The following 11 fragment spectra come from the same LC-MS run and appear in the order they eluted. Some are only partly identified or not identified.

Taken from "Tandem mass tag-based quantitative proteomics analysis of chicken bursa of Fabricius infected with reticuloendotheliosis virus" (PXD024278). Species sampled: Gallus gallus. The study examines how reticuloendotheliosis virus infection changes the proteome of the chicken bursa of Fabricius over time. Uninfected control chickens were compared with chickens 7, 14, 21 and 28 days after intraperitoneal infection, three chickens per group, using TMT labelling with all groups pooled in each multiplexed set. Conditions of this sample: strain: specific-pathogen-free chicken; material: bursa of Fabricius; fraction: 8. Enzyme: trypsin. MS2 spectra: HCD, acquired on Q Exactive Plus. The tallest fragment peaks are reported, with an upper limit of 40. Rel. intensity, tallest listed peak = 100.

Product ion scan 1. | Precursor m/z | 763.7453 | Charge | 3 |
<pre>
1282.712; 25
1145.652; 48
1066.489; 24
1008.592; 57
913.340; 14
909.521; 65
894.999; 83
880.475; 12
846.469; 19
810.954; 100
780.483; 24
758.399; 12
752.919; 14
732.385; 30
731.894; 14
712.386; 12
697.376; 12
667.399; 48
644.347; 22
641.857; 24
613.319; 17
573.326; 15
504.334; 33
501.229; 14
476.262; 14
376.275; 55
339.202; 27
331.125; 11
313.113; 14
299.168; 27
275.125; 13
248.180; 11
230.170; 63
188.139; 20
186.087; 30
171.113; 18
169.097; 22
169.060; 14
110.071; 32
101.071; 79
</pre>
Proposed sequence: LGQSDPAPLQHHVEIYQK[TMT6plex]
ID confidence: 99%
Precursor mass error: +1.1 ppm | Measured neutral mass: 2288.214 Da
Assigned peaks:
101.071: imm(Q)
110.071: imm(H)
169.097: PA internal
171.113: b2
186.087: GQ internal
230.170: tag ion
275.125: HH internal
299.168: b3
313.113: QSD-H2O internal
331.125: QSD internal
339.202: PLQ internal
376.275: y1
476.262: PLQH internal
501.229: b5
504.334: y2
573.326: y7^2+
613.319: PLQHH internal
641.857: y8^2+
644.347: PAPLQH internal
667.399: y3
697.376: y9-NH3^2+
712.386: PLQHHV internal
780.483: y4
810.954: y11^2+
846.469: y12^2+
894.999: y13^2+
909.521: y5
1008.592: y6
1145.652: y7
1282.712: y8

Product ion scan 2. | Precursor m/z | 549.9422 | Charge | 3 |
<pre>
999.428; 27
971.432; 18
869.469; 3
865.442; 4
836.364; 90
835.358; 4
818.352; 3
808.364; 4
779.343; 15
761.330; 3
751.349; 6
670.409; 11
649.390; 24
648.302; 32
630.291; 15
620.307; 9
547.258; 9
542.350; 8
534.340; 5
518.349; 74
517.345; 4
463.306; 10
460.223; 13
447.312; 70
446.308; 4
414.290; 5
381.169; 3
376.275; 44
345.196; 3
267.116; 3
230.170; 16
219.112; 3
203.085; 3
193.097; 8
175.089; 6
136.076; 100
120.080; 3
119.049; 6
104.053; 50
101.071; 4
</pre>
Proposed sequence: [TMT6plex]-DN[Deamidated]STMGYMAAK[TMT6plex]
ID confidence: 99%
Precursor mass error: -0.1 ppm | Measured neutral mass: 1646.805 Da
Assigned peaks:
104.053: imm(M)
136.076: imm(Y)
175.089: MA-CO internal
203.085: MA internal
230.170: tag ion
345.196: b1
376.275: y1
447.312: y2
460.223: b2
518.349: y3
547.258: b3
620.307: a4
630.291: b4-H2O
648.302: b4
649.390: y4
751.349: a5
761.330: b5-H2O
779.343: b5
808.364: a6
818.352: b6-H2O
836.364: b6
869.469: y6
971.432: a7
999.428: b7

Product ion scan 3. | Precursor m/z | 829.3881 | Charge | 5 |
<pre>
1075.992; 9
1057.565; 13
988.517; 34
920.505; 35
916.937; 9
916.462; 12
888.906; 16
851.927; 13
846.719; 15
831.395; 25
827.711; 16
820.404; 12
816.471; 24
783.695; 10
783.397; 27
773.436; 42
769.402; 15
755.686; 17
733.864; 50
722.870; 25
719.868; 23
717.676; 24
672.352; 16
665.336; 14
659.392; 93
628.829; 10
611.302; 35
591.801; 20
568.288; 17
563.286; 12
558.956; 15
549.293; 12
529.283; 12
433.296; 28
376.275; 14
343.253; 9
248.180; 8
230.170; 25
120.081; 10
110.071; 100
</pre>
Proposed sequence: [TMT6plex]-ITGLSDGDHGFHVHEFGDNTN[Deamidated]GC[Carbamidomethyl]TSAGAHFNPEGK[TMT6plex] picked at isotope +1
ID confidence: 85%
Competing matches: [TMT6plex]-ITGLSDGDHGFHVHEFGDN[Deamidated]TNGC[Carbamidomethyl]TSAGAHFNPEGK[TMT6plex] picked at isotope +1 (confidence 5%)
Measured neutral mass: 4141.904 Da (M+1 peak)
Assigned peaks for the first candidate:
110.071: imm(H)
120.081: imm(F)
230.170: tag ion
343.253: b1
376.275: y1
433.296: y2
529.283: y7^2+
563.286: b9^2+
568.288: b14^3+
591.801: b10^2+
611.302: b15^3+
628.829: y10^2+
659.392: y4
665.336: b11^2+
672.352: y11^2+
717.676: b18^3+
722.870: y12^2+
733.864: b12^2+
755.686: b19^3+
773.436: y5
783.397: b13^2+
816.471: b6
827.711: b21^3+
831.395: y14^2+
846.719: b22^3+
851.927: b14^2+
888.906: y15^2+
916.462: b15^2+
920.505: y6
988.517: b8
1057.565: y7
1075.992: b18^2+

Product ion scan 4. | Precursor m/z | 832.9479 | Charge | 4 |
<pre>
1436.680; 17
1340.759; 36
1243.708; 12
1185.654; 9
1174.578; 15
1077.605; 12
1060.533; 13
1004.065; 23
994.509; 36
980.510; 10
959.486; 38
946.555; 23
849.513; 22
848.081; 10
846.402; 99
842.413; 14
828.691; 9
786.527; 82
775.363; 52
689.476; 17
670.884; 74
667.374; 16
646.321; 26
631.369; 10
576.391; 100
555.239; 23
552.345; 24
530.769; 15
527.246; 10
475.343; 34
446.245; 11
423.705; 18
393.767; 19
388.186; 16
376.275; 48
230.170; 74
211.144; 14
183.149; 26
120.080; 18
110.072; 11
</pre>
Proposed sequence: [TMT6plex]-SEAEEAITNFN[Deamidated]GHK[TMT6plex]PPGSSEPITVK[TMT6plex] picked at isotope +1
ID confidence: 90%
Measured neutral mass: 3327.762 Da (M+1 peak)
Assigned peaks:
110.072: imm(H)
120.080: imm(F)
183.149: PI-CO internal
211.144: PI internal
230.170: tag ion
376.275: y1
393.767: y5^2+
446.245: b2
475.343: y2
552.345: GHK[TMT6plex] internal
555.239: PPGSSE internal
576.391: y3
631.369: y14^3+
646.321: b4
667.374: N[Deamidated]GHK[TMT6plex] internal
670.884: y11^2+
689.476: y4
775.363: b5
786.527: y5
846.402: b6
848.081: b20^3+
849.513: y12^2+
946.555: y14^2+
959.486: b7
994.509: b14^2+
1004.065: y15^2+
1060.533: b8
1077.605: y16^2+
1174.578: b9
1243.708: y10
1340.759: y11
1436.680: b11

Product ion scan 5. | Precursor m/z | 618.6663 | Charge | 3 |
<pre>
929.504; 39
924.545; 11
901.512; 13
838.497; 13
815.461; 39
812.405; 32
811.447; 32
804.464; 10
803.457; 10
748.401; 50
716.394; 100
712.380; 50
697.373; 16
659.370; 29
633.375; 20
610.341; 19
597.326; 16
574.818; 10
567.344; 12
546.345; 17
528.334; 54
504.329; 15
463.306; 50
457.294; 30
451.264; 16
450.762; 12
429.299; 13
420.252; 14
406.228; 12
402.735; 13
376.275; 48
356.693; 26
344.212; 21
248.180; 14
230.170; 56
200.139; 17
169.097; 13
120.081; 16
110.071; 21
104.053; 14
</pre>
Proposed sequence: [TMT6plex]-NIAMGVNLN[Deamidated]SM[Oxidation]SK[TMT6plex]
ID confidence: 90%
Precursor mass error: -1.2 ppm | Measured neutral mass: 1852.977 Da
Assigned peaks:
104.053: imm(M)
230.170: tag ion
344.212: b1
376.275: y1
429.299: a2
457.294: b2
463.306: y2
528.334: b3
546.345: y3-CH4SO
610.341: y3
633.375: y4-CH4SO
659.370: b4
697.373: y4
716.394: b5
748.401: y5-CH4SO
812.405: y5
815.461: b6
901.512: a7
929.504: b7

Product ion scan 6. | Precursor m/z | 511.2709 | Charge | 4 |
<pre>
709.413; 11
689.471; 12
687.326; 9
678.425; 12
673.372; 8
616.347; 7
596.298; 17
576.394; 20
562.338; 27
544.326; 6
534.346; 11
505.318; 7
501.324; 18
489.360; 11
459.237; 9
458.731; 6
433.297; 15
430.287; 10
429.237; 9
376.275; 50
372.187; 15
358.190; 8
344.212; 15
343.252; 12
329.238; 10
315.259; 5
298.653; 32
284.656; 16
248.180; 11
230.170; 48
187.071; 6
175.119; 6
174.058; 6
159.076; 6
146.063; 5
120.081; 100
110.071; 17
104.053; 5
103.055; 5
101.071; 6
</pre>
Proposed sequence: [TMT6plex]-VTAN[Deamidated]GQDAQFAFGEK[TMT6plex]
ID confidence: 98%
Precursor mass error: +1.1 ppm | Measured neutral mass: 2041.054 Da
Assigned peaks:
101.071: imm(Q)
120.081: imm(F)
159.076: AN[Deamidated]-CO internal
187.071: AN[Deamidated] internal
230.170: tag ion
329.238: b1
376.275: y1
430.287: b2
501.324: b3
505.318: y2
544.326: y3-H2O
562.338: y3
616.347: b4
673.372: b5
709.413: y4

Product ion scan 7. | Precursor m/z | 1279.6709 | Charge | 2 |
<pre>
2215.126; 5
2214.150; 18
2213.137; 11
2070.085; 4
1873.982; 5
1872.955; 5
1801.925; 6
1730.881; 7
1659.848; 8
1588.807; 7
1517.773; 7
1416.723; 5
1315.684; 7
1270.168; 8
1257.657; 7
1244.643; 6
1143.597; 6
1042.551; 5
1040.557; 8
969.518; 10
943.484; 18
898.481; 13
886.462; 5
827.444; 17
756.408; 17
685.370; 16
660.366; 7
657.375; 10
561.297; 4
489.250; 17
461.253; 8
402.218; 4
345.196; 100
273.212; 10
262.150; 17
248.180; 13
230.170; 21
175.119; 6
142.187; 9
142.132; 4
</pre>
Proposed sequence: [TMT6plex]-N[Deamidated]GSPVAAAAATTATTVGPEVVAESR picked at isotope +1
ID confidence: 90%
Measured neutral mass: 2557.327 Da (M+1 peak)
Assigned peaks:
175.119: y1
230.170: tag ion
262.150: y2
345.196: b1
402.218: b2
461.253: a3
489.250: b3
561.297: y5
657.375: a5
660.366: y6
685.370: b5
756.408: b6
827.444: b7
886.462: y8
898.481: b8
943.484: y9
969.518: b9
1040.557: b10
1042.551: y10
1143.597: y11
1244.643: y12
1270.168: precursor-H2O^2+
1315.684: y13
1416.723: y14
1517.773: y15
1588.807: y16
1659.848: y17
1730.881: y18
1801.925: y19
1872.955: y20
2213.137: y24
2214.150: y24 M+1

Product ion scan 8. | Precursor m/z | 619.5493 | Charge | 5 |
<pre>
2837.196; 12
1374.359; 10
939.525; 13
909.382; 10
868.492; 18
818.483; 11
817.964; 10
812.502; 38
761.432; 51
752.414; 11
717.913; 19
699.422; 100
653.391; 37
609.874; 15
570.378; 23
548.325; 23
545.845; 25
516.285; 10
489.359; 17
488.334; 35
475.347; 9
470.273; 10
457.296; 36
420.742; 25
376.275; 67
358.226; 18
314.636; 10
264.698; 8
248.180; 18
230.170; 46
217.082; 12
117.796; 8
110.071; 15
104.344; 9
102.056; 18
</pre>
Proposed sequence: [TMT6plex]-QVLEIISSEETLSESQDK[TMT6plex]EIK[TMT6plex] picked at isotope +1
ID confidence: 99%
Measured neutral mass: 3092.710 Da (M+1 peak)
Assigned peaks:
102.056: imm(E)
217.082: SE internal
230.170: tag ion
358.226: b1
376.275: y1
457.296: b2
488.334: y4^2+
489.359: y2
545.845: y5^2+
570.378: b3
609.874: y6^2+
653.391: y7^2+
699.422: b4
717.913: y8^2+
761.432: y9^2+
812.502: b5
817.964: y10^2+
868.492: y11^2+

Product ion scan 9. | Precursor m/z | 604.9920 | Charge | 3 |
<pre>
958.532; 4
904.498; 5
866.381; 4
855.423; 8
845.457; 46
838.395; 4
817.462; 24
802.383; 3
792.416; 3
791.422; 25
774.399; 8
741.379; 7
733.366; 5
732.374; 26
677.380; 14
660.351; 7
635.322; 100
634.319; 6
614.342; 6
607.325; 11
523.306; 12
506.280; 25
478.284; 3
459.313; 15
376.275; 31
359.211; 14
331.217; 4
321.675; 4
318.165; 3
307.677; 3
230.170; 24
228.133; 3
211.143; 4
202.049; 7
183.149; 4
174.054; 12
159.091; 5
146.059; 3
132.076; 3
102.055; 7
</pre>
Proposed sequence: [TMT6plex]-EFEPLLNW[Dioxidation]M[Oxidation]K[TMT6plex]
ID confidence: 90%
Precursor mass error: +0.5 ppm | Measured neutral mass: 1811.954 Da
Assigned peaks:
102.055: imm(E)
159.091: imm(W)
183.149: PL-CO internal
211.143: PL internal
228.133: LN internal
230.170: tag ion
331.217: a1
359.211: b1
376.275: y1
459.313: y2-CH4SO
478.284: a2
506.280: b2
523.306: y2
607.325: a3
635.322: b3
677.380: y3-CH4SO
732.374: b4
741.379: y3
791.422: y4-CH4SO
817.462: a5
838.395: y4-NH3
845.457: b5
855.423: y4
958.532: b6

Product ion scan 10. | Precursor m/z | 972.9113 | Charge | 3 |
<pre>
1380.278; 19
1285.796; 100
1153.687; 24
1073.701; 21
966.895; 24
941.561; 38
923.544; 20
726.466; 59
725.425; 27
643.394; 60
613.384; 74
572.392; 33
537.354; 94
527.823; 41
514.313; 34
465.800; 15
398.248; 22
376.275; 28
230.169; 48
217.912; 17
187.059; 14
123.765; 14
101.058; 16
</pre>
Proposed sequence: [TMT6plex]-NGIVLSQLVNSLYPDGSK[TMT6plex]PVK[TMT6plex] picked at isotope +1
ID confidence: 90%
Measured neutral mass: 2915.712 Da (M+1 peak)
Assigned peaks:
230.169: tag ion
376.275: y1
514.313: b3
537.354: y6^2+
572.392: y3
613.384: b4
643.394: y8^2+
726.466: b5
923.544: b7-H2O
941.561: b7
966.895: precursor-NH3^3+
1073.701: y6

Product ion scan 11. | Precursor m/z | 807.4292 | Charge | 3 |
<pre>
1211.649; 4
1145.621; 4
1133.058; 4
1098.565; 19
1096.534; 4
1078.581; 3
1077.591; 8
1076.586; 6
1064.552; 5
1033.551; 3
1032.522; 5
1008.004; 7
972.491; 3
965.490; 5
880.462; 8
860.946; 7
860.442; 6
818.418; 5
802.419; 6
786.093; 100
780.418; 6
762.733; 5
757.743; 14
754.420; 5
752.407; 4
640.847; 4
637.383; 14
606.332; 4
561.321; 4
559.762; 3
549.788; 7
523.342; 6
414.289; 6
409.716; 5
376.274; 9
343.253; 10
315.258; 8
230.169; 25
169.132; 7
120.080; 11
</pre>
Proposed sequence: unidentified
Measured neutral mass: 2419.266 Da